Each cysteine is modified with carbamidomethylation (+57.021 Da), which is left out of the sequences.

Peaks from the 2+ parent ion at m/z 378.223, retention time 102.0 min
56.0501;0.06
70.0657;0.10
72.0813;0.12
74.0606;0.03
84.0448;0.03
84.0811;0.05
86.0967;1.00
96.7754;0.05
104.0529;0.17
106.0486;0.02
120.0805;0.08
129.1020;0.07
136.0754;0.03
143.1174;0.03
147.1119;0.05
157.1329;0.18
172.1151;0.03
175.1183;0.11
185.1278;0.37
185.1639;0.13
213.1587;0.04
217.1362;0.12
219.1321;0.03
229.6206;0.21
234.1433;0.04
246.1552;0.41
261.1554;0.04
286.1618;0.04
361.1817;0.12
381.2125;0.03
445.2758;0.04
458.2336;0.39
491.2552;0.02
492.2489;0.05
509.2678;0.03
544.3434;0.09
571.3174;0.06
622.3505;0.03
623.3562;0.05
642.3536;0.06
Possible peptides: {"LALPN[Deamidated]AR": 0.99}
Molecular formula: C33H58N10O10
Theoretical neutral mass: 754.4337 Da
Matched intensity: 66%
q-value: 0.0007
Neutral mass: 754.431 Da
Order not fixed by the main ion series: none
Ion assignments: {"175.12": "y1", "246.16": "y2", "361.18": "y3", "458.23": "y4", "229.62": "y4 2+", "571.32": "y5", "286.16": "y5 2+", "642.35": "y6", "185.13": "b2", "157.13": "a2", "70.07": "Imm-P", "86.10": "Imm-L/I"}

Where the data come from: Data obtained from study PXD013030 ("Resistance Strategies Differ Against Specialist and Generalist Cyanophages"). Protein digestion was performed with trypsin. Measured on Q Exactive (HCD).